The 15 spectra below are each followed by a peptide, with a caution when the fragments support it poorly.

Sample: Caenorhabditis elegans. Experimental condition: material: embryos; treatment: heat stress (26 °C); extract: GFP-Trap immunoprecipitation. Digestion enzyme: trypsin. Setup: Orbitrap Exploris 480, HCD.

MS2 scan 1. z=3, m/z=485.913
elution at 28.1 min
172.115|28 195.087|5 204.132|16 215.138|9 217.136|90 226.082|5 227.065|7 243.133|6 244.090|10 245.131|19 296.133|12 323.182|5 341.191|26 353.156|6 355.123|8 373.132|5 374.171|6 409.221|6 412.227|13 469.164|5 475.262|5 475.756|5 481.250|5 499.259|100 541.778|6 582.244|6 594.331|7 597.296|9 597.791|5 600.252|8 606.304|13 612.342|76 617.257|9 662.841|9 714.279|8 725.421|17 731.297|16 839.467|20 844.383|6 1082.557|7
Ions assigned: nothing assigned
Best match: unassigned
Observed mass: 1454.717 Da

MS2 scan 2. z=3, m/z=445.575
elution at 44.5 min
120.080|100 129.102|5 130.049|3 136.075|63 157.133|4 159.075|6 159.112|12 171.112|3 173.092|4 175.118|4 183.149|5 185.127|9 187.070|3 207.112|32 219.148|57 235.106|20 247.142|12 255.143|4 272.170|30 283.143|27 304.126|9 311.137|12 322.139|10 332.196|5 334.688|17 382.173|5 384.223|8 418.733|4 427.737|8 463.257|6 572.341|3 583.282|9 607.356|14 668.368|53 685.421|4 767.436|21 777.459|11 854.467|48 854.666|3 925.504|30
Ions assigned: {"175.118": "y1 +R", "272.170": "y2 +P", "668.368": "y6", "334.688": "y6++", "767.436": "y7 +V", "384.223": "y7++", "854.467": "y8 +S", "427.737": "y8++", "925.504": "y9 +A", "463.257": "y9++", "247.142": "b2 +VF", "255.143": "y2-NH3", "418.733": "y8-H2O++", "219.148": "a2", "159.075": "internal-AS", "207.112": "internal-YA-CO", "235.106": "internal-YA", "283.143": "internal-FY-CO", "304.126": "internal-YAS-H2O", "311.137": "internal-FY", "322.139": "internal-YAS", "382.173": "internal-FYA", "120.080": "immonium F", "136.075": "immonium Y"}
Best match: VFYASVLT(-h2o)AEPR 60% or VFYASVLTAE(-h2o)PR 25%
Positional isomers that this scan does not fully resolve.
Protein's organism: Caenorhabditis elegans
Observed mass: 1333.703 Da

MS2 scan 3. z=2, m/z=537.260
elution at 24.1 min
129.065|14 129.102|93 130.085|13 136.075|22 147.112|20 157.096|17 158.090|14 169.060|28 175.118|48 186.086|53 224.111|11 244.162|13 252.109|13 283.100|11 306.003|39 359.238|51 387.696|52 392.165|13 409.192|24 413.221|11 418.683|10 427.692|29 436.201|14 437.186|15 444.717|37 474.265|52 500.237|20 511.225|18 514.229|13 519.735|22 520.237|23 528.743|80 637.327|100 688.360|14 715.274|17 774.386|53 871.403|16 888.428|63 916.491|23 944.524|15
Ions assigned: {"175.118": "y1 +R", "359.238": "y3 +IA", "474.265": "y4 +D", "637.327": "y5 +Y", "774.386": "y6 +H", "387.696": "y6++", "888.428": "y7 +N", "444.717": "y7++", "186.086": "b2 +GQ", "437.186": "b4 +NH", "715.274": "b6 +YD", "871.403": "y7-NH3", "436.201": "y7-NH3++", "500.237": "y8-NH3++", "169.060": "b2-NH3", "283.100": "b3-NH3", "158.090": "a2", "409.192": "a4", "528.743": "p-NH3++", "224.111": "internal-NH-CO", "252.109": "internal-NH", "136.075": "immonium Y"}
Best match: GQNHYDIAR 99%
Calculated mass: 1072.5050 Da
Bond coverage: 6 of 8
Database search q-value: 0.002
Protein's organism: Caenorhabditis elegans
Observed mass: 1072.505 Da
Residues whose order the peaks leave open: G1-Q2, I7-A8

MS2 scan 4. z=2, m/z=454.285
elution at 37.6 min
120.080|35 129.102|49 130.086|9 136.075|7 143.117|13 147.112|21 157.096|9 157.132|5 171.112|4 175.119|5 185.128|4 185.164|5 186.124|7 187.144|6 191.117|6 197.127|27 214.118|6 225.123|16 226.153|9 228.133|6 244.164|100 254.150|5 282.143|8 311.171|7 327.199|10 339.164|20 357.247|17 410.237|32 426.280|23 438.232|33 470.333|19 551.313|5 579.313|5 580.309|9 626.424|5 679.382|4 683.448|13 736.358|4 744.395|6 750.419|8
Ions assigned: {"147.112": "y1 +K", "244.164": "y2 +P", "357.247": "y3 +I", "470.333": "y4 +I", "626.424": "y6 +GV", "683.448": "y7 +G", "225.123": "b2 +(pyro)-EL", "282.143": "b3 +G", "339.164": "b4 +G", "438.232": "b5 +V", "551.313": "b6 +I", "129.102": "y1-H2O", "130.086": "y1-NH3", "226.153": "y2-H2O", "197.127": "a2", "254.150": "a3", "311.171": "a4", "410.237": "a5", "143.117": "internal-LG-CO", "157.096": "internal-GV", "171.112": "internal-LG", "214.118": "internal-GGV", "228.133": "internal-LGG", "327.199": "internal-LGGV"}
Best match: (pyro)-ELGGVIIPK 75%
Observed mass: 906.555 Da

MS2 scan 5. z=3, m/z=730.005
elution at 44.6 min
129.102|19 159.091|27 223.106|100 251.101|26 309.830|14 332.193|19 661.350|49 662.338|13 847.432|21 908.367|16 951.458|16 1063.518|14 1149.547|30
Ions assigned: {"332.193": "y3 +GQK", "661.350": "y6 +SEI", "847.432": "y7 +W", "1149.547": "y10 +STN", "251.101": "b2 +SY", "129.102": "y1-H2O", "908.367": "b9-H2O", "223.106": "a2", "159.091": "immonium W"}
Best match: SYSESN(deam)GTVLSTNWSEIGQK 90%
Calculated mass: 2186.9968 Da
Bond coverage: 5 of 19
Protein's organism: Caenorhabditis elegans
Observed mass: 2186.993 Da
Residues whose order the peaks leave open: S1-Y2, S3-L10, S11-N13, S15-I17, G18-K20

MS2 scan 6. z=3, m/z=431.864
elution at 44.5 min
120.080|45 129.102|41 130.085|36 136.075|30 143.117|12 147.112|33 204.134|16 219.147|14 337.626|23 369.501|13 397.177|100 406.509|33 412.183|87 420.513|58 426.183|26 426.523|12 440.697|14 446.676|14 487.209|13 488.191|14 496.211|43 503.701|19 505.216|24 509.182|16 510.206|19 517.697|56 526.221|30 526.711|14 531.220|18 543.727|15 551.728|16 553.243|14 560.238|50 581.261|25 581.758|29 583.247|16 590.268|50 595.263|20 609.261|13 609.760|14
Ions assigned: nothing assigned
Best match: no peptide assigned
Observed mass: 1292.570 Da

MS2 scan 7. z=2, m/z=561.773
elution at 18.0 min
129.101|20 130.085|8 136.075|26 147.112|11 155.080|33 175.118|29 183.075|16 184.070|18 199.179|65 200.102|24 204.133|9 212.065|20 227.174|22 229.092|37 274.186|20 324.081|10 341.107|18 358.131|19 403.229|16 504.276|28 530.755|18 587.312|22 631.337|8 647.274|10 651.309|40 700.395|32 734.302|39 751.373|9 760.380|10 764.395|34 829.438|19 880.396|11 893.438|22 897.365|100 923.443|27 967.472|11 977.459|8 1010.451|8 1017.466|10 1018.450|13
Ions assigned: {"175.118": "y1 +R", "274.186": "y2 +V", "403.229": "y3 +E", "504.276": "y4 +T", "651.309": "y5 +M(ox)", "764.395": "y6 +L", "893.438": "y7 +E", "229.092": "b2 +NN", "358.131": "b3 +E", "587.312": "y5-CH4SO", "700.395": "y6-CH4SO", "829.438": "y7-CH4SO", "212.065": "b2-NH3", "341.107": "b3-NH3"}
Best match: NNELM(ox)TEVR via the M+1 peak 90%
Calculated mass: 1120.5183 Da
Bond coverage: 7 of 8
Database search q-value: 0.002
Protein's organism: Caenorhabditis elegans
Observed mass: 1121.531 Da (M+1 peak)
Residues whose order the peaks leave open: none

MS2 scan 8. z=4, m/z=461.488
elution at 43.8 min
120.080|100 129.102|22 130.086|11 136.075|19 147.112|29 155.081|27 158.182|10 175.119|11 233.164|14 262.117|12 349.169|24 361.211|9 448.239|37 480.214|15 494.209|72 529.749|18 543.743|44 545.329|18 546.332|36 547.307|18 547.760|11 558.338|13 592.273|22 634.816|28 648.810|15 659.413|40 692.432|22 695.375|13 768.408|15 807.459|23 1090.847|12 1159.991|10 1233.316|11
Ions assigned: {"147.112": "y1 +K", "349.169": "y3 +SD", "448.239": "y4 +V", "547.307": "y5 +V", "494.209": "b9++", "543.743": "b10++ +V", "592.273": "b11++ +P", "648.810": "b12++ +L", "129.102": "y1-H2O", "130.086": "y1-NH3"}
Best match: GHVIDQVAEVPLVVSDK plus a calcium ion in place of two protons (+37.947 Da), site not determined 40%
Observed mass: 1841.923 Da

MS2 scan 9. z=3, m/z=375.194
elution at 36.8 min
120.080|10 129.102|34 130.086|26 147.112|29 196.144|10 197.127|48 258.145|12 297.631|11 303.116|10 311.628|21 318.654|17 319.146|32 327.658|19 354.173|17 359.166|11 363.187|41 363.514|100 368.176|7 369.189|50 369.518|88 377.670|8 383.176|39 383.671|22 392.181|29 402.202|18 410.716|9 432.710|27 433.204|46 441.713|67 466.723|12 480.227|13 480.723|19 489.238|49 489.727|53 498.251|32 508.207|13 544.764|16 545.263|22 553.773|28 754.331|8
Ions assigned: {"147.112": "y1 +K", "392.181": "y6++", "441.713": "y7++ +V", "498.251": "y8++ +L", "508.207": "b4", "129.102": "y1-H2O", "130.086": "y1-NH3", "258.145": "y2-H2O", "383.176": "y6-H2O++", "383.671": "y6-NH3++", "432.710": "y7-H2O++", "433.204": "y7-NH3++", "369.189": "p-H2O+++", "369.518": "p-NH3+++"}
Best match: QLVENLIEK plus a calcium ion in place of two protons (+37.947 Da), site not determined 90%
Protein's organism: Caenorhabditis elegans
Observed mass: 1122.560 Da

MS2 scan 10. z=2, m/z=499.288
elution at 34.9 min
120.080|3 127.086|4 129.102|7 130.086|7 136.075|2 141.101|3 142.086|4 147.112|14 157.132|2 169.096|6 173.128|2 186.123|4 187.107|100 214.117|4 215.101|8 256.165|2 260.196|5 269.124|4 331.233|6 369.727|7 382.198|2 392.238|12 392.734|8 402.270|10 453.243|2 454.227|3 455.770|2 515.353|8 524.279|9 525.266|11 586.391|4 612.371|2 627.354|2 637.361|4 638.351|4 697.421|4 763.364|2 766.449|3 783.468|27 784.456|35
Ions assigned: {"147.112": "y1 +K", "260.196": "y2 +I", "331.233": "y3 +A", "402.270": "y4 +A", "515.353": "y5 +I", "586.391": "y6 +A", "783.468": "y8 +NT(-h2o)", "392.238": "y8++", "215.101": "b2 +DV", "129.102": "y1-H2O", "130.086": "y1-NH3", "766.449": "y8-NH3", "187.107": "a2", "186.123": "internal-VN-CO", "214.117": "internal-VN", "256.165": "internal-AIA", "269.124": "internal-NT(-h2o)A"}
Best match: DVNT(-h2o)AIAAIK 90%
Calculated mass: 996.5604 Da
Bond coverage: 7 of 9
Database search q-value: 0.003
Observed mass: 996.561 Da
Residues whose order the peaks leave open: D1-V2, N3-T4

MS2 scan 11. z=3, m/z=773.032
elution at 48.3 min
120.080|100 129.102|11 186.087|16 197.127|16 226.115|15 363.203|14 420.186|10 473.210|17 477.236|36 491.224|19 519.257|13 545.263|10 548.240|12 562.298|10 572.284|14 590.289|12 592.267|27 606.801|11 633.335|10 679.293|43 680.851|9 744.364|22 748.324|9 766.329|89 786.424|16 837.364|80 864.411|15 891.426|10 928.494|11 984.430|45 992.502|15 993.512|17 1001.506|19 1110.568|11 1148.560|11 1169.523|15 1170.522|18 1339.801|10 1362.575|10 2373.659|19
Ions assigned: {"477.236": "y5", "592.267": "y6 +N(deam)", "679.293": "y7 +S", "766.329": "y8 +S", "837.364": "y9 +A", "984.430": "y10 +F", "1169.523": "y12 +GQ", "864.411": "y18++", "519.257": "b6", "590.289": "b7 +A", "786.424": "b9 +PV", "1001.506": "b12 +ASG", "1148.560": "b13 +F", "748.324": "y8-H2O", "548.240": "y11-NH3++", "891.426": "y19-NH3++", "226.115": "b3-H2O", "572.284": "b7-H2O", "562.298": "a7", "186.087": "internal-GQ", "197.127": "internal-PV", "120.080": "immonium F", "1170.522": "y12 M+1"}
Best match: VSGFGAAPVASGFGQFASSN(deam)GTSGR 90%
Calculated mass: 2316.0771 Da
Bond coverage: 11 of 24
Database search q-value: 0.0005
Protein's organism: Caenorhabditis elegans
Observed mass: 2316.074 Da
Residues whose order the peaks leave open: V1-A6, P8-V9, A10-G12, G14-Q15, G21-R25

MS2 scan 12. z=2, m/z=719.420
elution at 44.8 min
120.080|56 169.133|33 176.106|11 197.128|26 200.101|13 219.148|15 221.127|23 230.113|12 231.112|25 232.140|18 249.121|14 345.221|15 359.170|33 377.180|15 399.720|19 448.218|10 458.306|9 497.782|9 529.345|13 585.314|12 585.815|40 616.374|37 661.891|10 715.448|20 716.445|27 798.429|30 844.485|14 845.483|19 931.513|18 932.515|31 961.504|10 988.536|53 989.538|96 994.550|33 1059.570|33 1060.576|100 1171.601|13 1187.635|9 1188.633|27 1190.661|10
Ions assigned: nothing assigned
Best match: no reliable match
Observed mass: 1436.825 Da

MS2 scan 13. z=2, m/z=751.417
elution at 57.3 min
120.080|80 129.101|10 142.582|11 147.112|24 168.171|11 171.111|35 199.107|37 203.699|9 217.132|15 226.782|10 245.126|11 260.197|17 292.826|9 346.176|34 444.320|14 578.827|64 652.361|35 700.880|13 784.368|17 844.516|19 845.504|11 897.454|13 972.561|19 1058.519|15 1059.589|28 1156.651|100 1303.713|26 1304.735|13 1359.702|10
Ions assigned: {"147.112": "y1 +K", "260.197": "y2 +I", "444.320": "y4 +AL", "844.516": "y8", "972.561": "y9 +Q", "1059.589": "y10 +S", "1156.651": "y11 +P", "578.827": "y11++", "1303.713": "y12 +F", "652.361": "y12++", "700.880": "y13++ +P", "199.107": "b2 +TP", "346.176": "b3 +F", "1058.519": "b10", "129.101": "y1-H2O", "171.111": "a2", "217.132": "internal-PF-CO", "245.126": "internal-PF", "120.080": "immonium F"}
Best match: TPFPSQSIAEALIK 99%
Calculated mass: 1500.8188 Da
Bond coverage: 9 of 13
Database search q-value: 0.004
Protein's organism: Caenorhabditis elegans
Observed mass: 1500.819 Da
Residues whose order the peaks leave open: S7-E10, A11-L12

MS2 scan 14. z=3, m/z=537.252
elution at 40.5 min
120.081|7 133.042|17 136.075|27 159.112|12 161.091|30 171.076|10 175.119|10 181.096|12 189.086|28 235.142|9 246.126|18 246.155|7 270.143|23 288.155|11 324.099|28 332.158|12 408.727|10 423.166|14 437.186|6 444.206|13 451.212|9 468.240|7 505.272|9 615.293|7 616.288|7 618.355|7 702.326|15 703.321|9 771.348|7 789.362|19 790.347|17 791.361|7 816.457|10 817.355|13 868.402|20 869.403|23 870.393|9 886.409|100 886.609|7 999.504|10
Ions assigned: {"175.119": "y1 +R", "246.155": "y2 +A", "615.293": "y5 +NS(-h2o)W", "702.326": "y6 +S", "789.362": "y7 +S", "886.409": "y8 +P", "999.504": "y9 +L", "189.086": "b2 +TS", "288.155": "b3 +V", "451.212": "b4 +Y", "771.348": "y7-H2O", "868.402": "y8-H2O", "869.403": "y8-NH3", "171.076": "b2-H2O", "270.143": "b3-H2O", "161.091": "a2", "324.099": "internal-YC(cam)", "423.166": "internal-VYC(cam)", "437.186": "internal-YC(cam)L", "133.042": "immonium C(cam)", "136.075": "immonium Y"}
Best match: TSVYC(cam)LPSSNS(-h2o)WAR 70% or TSVYC(cam)LPSS(-h2o)NSWAR 15%
Positional isomers that this scan does not fully resolve.
Protein's organism: Caenorhabditis elegans
Observed mass: 1608.734 Da

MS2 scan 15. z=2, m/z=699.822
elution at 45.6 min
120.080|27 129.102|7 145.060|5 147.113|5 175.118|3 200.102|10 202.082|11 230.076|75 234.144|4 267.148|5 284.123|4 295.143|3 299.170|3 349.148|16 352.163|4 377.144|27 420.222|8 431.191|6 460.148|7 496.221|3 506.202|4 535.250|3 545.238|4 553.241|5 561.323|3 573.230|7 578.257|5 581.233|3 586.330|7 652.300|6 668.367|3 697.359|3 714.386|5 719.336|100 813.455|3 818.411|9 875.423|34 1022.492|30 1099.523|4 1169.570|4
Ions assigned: {"147.113": "y1 +K", "420.222": "y3 +C(cam)L", "535.250": "y4 +D", "719.336": "y6 +PS", "818.411": "y7 +V", "875.423": "y8 +G", "1022.492": "y9 +F", "1169.570": "y10 +F", "230.076": "b2 +D(cam)G", "377.144": "b3 +F", "581.233": "b5 +FG", "129.102": "y1-H2O", "506.202": "b4-H2O", "145.060": "a1", "202.082": "a2", "349.148": "a3", "553.241": "a5", "267.148": "internal-FF-CO", "295.143": "internal-FF", "352.163": "internal-GFF", "460.148": "internal-PSDC(cam)", "573.230": "internal-PSDC(cam)L", "120.080": "immonium F"}
Best match: D(cam)GFFGVPSDC(cam)LK 55% or (cam)-DGFFGVPSDC(cam)LK 20%
Positional isomers that this scan does not fully resolve.
Observed mass: 1397.629 Da